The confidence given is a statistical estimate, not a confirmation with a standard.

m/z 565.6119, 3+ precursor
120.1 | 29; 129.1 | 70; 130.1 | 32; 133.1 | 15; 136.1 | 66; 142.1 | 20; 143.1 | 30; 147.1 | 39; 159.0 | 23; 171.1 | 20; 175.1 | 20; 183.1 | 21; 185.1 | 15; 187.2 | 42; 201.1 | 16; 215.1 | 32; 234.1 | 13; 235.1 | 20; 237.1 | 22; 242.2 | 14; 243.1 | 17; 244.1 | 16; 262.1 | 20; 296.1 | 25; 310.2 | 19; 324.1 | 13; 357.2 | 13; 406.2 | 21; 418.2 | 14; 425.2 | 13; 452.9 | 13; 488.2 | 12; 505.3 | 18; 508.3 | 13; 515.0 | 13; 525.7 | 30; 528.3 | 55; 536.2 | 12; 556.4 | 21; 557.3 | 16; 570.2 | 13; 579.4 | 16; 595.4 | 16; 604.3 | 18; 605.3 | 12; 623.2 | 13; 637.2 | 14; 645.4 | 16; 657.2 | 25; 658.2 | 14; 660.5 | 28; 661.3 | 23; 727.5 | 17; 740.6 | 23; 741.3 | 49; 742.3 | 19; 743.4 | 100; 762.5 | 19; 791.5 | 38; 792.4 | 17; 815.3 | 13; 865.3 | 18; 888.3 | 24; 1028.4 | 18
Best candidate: ITC[Carbamidomethyl]YETWHVVSTAK
Chance of being right: 0.99
Molecular formula: C76H115N19O23S
Calculated monoisotopic mass: 1693.8134 Da
Cleavages seen: 8 of 13
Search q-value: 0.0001
Residues the ladder does not order: C3-Y4, T6-H8, S11-A13
Matched peaks:
147.1,y1
406.2,y4
505.3,y5
604.3,y6
1028.4,y9
515.0,y9(2+)
579.4,y10(2+)
791.5,y13(2+)
528.3,y13(3+)
215.1,b2
645.4,b10(2+)
129.1,y1-H2O
201.1,y2-NH3
357.2,b3-H2O
187.2,a2
741.3,y7 or y12(2+)
136.1,imm Y
159.0,imm W

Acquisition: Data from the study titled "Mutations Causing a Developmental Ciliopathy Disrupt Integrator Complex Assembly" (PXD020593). Species listed for the study: Drosophila melanogaster and Homo sapiens. Protein digestion was performed with trypsin. For these measurements the instrument was Orbitrap Fusion. MS2 resolution: low (0.5 m/z tolerance).